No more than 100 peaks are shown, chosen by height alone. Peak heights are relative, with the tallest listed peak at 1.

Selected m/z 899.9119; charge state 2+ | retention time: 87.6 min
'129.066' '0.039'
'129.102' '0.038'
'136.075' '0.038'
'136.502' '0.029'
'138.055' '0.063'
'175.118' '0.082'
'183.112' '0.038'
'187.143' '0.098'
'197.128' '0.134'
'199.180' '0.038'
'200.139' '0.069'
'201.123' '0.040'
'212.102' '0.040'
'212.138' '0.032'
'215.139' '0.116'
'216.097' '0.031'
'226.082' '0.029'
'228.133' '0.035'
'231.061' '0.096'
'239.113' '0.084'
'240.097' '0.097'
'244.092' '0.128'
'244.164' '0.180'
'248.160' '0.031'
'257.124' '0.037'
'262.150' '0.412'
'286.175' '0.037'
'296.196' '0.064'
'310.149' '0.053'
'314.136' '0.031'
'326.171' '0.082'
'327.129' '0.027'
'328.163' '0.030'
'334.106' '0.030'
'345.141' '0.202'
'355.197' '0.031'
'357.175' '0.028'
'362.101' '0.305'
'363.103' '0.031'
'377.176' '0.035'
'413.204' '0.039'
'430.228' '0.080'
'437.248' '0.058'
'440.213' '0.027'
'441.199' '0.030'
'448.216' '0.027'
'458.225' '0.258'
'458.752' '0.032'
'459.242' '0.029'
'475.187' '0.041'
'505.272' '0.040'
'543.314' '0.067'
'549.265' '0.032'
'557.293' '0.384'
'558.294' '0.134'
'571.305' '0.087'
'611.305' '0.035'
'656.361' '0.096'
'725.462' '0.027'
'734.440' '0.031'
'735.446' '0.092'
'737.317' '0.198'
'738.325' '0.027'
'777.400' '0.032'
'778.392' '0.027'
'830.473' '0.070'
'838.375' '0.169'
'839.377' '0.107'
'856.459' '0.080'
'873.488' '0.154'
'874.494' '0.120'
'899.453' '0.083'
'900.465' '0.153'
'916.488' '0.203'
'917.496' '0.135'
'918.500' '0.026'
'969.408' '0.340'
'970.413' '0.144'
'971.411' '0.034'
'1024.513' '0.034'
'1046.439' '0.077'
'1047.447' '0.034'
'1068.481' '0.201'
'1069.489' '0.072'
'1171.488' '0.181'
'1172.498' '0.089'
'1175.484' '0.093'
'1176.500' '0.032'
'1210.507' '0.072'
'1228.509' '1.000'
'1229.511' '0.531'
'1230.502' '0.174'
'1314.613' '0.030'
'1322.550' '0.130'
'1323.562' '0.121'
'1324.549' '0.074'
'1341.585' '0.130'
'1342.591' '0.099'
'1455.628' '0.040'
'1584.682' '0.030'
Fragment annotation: y1 at 175.118 | a2 at 187.143 | b2-H2O at 197.128 | internal-NI-CO at 200.139 | b2 at 215.139 | internal-EN-CO at 216.097 | internal-EN-H2O at 226.082 | internal-NI at 228.133 | internal-EN at 244.092 | y2 at 262.150 | b3-H2O at 326.171 | internal-TEN-H2O at 327.129 | internal-TEN at 345.141 | internal-ENI at 357.175 | y3 at 377.176 | a4 at 430.228 | b4-H2O at 440.213 | b4-NH3 at 441.199 | y4 at 448.216 | b4 at 458.225 | a5 at 543.314 | y5 at 549.265 | b5 at 571.305 | b6-NH3 at 611.305 | y7 at 737.317 | y7+i at 738.325 | y8 at 838.375 | y8+i at 839.377 | y9 at 969.408 | y9+i at 970.413 | y9+2i at 971.411 | y10 at 1068.481 | y10+i at 1069.489 | y11 at 1171.488 | y11+i at 1172.498 | y12-H2O at 1210.507 | y12 at 1228.509 | y12+i at 1229.511 | y13-NH3 at 1324.549 | y13 at 1341.585 | y13+i at 1342.591 | y14 at 1455.628 | y15 at 1584.682
Best candidate: ITENIGCVMTGMTADSR
Assignment confidence: 0.99
Formula: C71H123N21O27S3; Source protein: Proteasome subunit alpha type-6 (PSMA6, P60900); Location: 72-88; Taxon: Homo sapiens; Stretches of unproven order: I1-T2, G11-M12

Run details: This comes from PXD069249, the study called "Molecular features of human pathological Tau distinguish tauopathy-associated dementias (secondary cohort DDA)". Species sampled: Homo sapiens. Pathological Tau was isolated from post-mortem brain tissue of people with different tauopathies to find disease-specific molecular features. This subset compares progressive supranuclear palsy, corticobasal degeneration and Pick's disease in one brain region (Brodmann area 39). Recorded for this sample: material: brain tissue, Brodmann area 39; extract: sarkosyl-insoluble fraction; clinical group: progressive supranuclear palsy. Protein digestion was performed with trypsin. Acquisition: HCD on Q Exactive HF.